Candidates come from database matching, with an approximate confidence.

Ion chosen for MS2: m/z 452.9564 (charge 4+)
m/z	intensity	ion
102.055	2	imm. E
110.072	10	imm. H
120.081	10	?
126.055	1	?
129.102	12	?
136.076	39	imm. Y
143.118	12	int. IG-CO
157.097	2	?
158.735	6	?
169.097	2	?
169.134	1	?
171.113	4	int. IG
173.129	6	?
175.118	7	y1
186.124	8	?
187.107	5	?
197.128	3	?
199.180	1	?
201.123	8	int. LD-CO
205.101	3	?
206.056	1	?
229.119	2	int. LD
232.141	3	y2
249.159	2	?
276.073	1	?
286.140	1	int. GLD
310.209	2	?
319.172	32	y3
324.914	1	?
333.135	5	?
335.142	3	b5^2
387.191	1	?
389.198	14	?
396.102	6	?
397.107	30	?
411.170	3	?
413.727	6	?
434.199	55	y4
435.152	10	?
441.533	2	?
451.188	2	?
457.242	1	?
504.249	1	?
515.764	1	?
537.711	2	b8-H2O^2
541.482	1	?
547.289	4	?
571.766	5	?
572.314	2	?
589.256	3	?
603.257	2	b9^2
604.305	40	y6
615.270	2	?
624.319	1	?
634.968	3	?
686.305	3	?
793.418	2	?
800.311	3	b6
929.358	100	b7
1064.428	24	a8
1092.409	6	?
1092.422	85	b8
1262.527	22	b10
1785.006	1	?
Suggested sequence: HMREDMEYIGLDSGR
How sure: 99%
Modifications: none | Calculated mass: 1807.7982 Da | Precursor error: -0.9 ppm | Intensity explained: 71% | Neutral mass: 1807.796 Da | Order not shown by the fragments: H1-D5

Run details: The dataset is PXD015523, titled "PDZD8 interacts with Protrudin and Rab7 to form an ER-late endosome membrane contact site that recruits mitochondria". Organism: Homo sapiens. The study identifies interaction partners of the ER protein PDZD8 and of Protrudin (ZFYVE27) to characterise an ER–late endosome membrane contact site. Endogenous proteins were immunoprecipitated from crosslinked HCT116 cells with anti-PDZD8 or anti-Protrudin antibodies, or without antibody as control, in three biological replicates each, and analysed by label-free mass spectrometry. Conditions of this sample: strain: HCT116; material: cells; treatment: DSP crosslinking; extract: immunoprecipitation, on-bead tryptic digest. Enzymatic digestion was performed using trypsin. Instrument used: Q Exactive Plus. Note that fragments of known charge are reported as if singly charged.